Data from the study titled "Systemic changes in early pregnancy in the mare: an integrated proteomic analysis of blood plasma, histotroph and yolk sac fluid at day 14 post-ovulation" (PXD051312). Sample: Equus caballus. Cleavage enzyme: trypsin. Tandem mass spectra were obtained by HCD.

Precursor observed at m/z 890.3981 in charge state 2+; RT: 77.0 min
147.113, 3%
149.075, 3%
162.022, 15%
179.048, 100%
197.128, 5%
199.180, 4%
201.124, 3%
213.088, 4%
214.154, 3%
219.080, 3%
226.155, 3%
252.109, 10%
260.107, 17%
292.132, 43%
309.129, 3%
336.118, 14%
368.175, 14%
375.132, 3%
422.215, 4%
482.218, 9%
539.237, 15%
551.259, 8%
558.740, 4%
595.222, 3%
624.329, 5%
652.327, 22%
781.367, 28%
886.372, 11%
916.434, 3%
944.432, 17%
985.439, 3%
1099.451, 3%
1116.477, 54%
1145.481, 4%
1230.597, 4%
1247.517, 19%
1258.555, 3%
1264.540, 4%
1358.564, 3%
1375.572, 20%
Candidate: MVHNGIEYGDMQLIC[Carbamidomethyl]
Probability: 0.99
Monoisotopic mass: 1778.7790 Da
Precursor mass error: +1.5 ppm
Matched intensity: 82%
Species: Equus caballus
Residues whose order the peaks leave open: M1-H3, G9-D10
Interpreted peaks:
147.113, 3% "?"
149.075, 3% "?"
162.022, 15% "?"
179.048, 100% "y1"
197.128, 5% "?"
199.180, 4% "?"
201.124, 3% "?"
213.088, 4% "?"
214.154, 3% "?"
219.080, 3% "?"
226.155, 3% "?"
252.109, 10% "int(HN)"
260.107, 17% "int(MQ)"
292.132, 43% "y2"
309.129, 3% "int(HNG)"
336.118, 14% "int(YGD)"
368.175, 14% "b3"
375.132, 3% "int(DMQ)"
422.215, 4% "int(HNGI)"
482.218, 9% "b4"
539.237, 15% "b5"
551.259, 8% "?"
558.740, 4% "b10(2+)"
595.222, 3% "?"
624.329, 5% "a6"
652.327, 22% "b6"
781.367, 28% "b7"
886.372, 11% "?"
916.434, 3% "a8"
944.432, 17% "b8"
985.439, 3% "?"
1099.451, 3% "b10-NH3"
1116.477, 54% "b10"
1145.481, 4% "?"
1230.597, 4% "?"
1247.517, 19% "b11"
1258.555, 3% "?"
1264.540, 4% "?"
1358.564, 3% "?"
1375.572, 20% "b12"